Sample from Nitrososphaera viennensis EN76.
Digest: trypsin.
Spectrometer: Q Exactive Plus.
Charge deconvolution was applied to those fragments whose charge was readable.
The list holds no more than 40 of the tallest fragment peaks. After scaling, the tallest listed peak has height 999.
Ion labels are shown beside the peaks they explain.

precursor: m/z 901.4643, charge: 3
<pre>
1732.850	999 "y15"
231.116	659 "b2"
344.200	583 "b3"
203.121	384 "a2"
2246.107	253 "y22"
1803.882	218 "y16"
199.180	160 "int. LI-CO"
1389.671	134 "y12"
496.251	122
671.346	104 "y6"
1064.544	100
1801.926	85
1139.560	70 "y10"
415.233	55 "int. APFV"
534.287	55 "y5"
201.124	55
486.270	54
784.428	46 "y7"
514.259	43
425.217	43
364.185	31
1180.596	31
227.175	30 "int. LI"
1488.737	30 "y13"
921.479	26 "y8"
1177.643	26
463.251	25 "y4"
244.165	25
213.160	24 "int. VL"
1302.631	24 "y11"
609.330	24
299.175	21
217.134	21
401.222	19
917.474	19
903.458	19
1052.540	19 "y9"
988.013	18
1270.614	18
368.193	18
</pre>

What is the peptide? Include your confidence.
MVLIGGGTGLAPFVSYSMHLHATQSK
Confidence: very high, 99%

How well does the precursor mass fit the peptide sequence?
The computed m/z is 901.4646; the error is therefore -0.3 ppm.

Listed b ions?
b2 and b3.